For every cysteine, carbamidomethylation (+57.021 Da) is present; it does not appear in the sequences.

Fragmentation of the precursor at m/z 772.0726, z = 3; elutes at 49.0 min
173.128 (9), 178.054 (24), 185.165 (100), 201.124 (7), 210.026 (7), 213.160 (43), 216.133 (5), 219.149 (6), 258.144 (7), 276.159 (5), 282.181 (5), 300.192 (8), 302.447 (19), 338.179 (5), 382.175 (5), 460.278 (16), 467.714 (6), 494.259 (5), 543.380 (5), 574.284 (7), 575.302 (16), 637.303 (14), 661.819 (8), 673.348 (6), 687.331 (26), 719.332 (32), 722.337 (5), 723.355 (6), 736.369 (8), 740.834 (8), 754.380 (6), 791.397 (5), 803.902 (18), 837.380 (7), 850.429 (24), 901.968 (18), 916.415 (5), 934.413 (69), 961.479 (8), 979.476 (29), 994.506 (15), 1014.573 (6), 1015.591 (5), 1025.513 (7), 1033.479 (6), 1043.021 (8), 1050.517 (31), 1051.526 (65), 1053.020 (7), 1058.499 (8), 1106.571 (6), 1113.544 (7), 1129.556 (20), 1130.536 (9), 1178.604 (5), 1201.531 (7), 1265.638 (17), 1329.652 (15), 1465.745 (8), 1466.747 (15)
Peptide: LVNGQSHISLSKAEFQDALEK 99%
Modified residues: none
Formula: C101H164N28O34
Precursor mass error: -0.2 ppm
Explained intensity: 50%
Backbone bonds with an ion: 13 of 20
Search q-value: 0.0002
Order not fixed by the main ion series: L1-V2, G4-Q5, S6-H7, S9-L10, F15-Q16, A18-L19, E20-K21
Fragment matches: a2 (185.165); y19^2 (1051.526); b2 (213.160); y9 (1050.517); y8 (979.476); y7 (850.429); y16^2 (901.968); y11 (1265.638); y4 (460.278); y5 (575.302); y18^2 (994.506); int. IS-28 (173.128); y13 (1465.745); y19-17^2 (1043.021); b7 (736.369); y2-18 (258.144); int. IS (201.124); y9-17 (1033.479); y10 (1178.604); int. SK (216.133); y2 (276.159)

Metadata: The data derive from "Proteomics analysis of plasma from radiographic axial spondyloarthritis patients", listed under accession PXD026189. Sample: Homo sapiens. Digested with trypsin. Mass spectrometer used: Q Exactive HF.